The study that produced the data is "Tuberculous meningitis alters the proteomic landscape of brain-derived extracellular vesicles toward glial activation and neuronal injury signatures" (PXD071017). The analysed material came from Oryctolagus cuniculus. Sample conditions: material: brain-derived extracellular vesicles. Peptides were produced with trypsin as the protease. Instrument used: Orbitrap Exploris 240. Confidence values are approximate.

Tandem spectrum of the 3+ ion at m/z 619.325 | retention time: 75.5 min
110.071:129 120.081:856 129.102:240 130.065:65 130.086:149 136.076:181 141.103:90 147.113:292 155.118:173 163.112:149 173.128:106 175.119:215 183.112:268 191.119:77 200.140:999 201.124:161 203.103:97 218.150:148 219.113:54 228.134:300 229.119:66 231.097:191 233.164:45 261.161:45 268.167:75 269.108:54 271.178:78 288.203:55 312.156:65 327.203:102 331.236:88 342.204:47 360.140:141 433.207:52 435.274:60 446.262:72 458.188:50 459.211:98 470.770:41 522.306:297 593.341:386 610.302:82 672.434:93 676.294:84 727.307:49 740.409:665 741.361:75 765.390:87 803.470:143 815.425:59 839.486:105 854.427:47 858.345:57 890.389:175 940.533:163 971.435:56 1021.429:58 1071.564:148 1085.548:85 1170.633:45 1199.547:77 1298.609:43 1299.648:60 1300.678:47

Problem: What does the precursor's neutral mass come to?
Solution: 1854.953 Da, obtained as 3 × (m/z − 1.00728).

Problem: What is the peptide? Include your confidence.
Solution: NLVTEEVMHMLLDLAK
Match confidence: very high

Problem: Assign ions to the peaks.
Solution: 110.071 is immonium H; 129.102 is y1-H2O; 130.086 is y1-NH3; 147.113 is y1; 200.140 is a2; 201.124 is y2-NH3; 218.150 is y2; 228.134 is b2; 327.203 is b3; 331.236 is y3; 342.204 is LLD internal; 360.140 is TEE internal; 446.262 is y4; 459.211 is VTEE internal; 470.770 is y8^2; 672.434 is y6; 765.390 is y13^2; 803.470 is y7; 940.533 is y8; 1071.564 is y9; 1170.633 is y10

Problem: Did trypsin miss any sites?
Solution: Zero missed sites.

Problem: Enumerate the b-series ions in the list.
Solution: b2 and b3.

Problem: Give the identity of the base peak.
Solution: The signal at m/z 200.140 is annotated a2: the first 2 residues (NL), charge 1+, minus CO.

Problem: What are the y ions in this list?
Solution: y1, y2, y3, y4, y6, y7, y8, y9, y10 and y13.